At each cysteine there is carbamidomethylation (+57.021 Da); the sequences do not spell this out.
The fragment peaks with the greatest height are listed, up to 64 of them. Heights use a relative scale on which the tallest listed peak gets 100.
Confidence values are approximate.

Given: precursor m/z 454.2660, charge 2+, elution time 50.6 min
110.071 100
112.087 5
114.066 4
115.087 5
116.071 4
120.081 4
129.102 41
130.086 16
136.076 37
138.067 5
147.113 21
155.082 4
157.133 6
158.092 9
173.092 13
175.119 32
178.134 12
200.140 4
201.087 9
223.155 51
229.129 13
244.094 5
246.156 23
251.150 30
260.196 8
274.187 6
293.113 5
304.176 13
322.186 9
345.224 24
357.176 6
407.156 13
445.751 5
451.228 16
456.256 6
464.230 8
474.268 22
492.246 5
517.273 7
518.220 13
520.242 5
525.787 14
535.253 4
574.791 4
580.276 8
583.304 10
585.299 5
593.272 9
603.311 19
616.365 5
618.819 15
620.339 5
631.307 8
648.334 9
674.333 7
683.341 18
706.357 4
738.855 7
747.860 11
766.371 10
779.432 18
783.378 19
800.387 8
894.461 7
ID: KYENILK (0.99)
Modifications: none
Formula: C42H70N10O12
Precursor mass error: -0.0 ppm
Intensity explained: 23%
Cleavages seen: 5 of 6
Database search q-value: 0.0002
Observed mass: 906.517 Da
Order taken from the database: E3-N4
Identified fragments: 129.102 y1-H2O+ | 130.086 y1-NH3+ | 136.076 immonium Y | 147.113 y1+ | 260.196 y2+ | 445.751 precursor-NH3++ | 518.220 b4-NH3+ | 535.253 b4+ | 616.365 y5+ | 620.339 a5+ | 631.307 b5-NH3+ | 648.334 b5+ | 779.432 y6+
Probably mixed in: HIAEEADRKYEEVAR, charge 4, m/z 454.73; its peaks: 175.119 y1+ | 246.156 y2+ | 251.150 b2+ | 322.186 b3+ | 345.224 y3+ | 451.228 b4+ | 474.268 y4+ | 580.276 b5+ | 603.311 y5+ | 766.371 y6+ | 894.461 y7+

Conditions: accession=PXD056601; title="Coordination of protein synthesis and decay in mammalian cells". This one is from Mus musculus. The protein sample was treated with trypsin for digestion. Instrument: Orbitrap Exploris 480, HCD.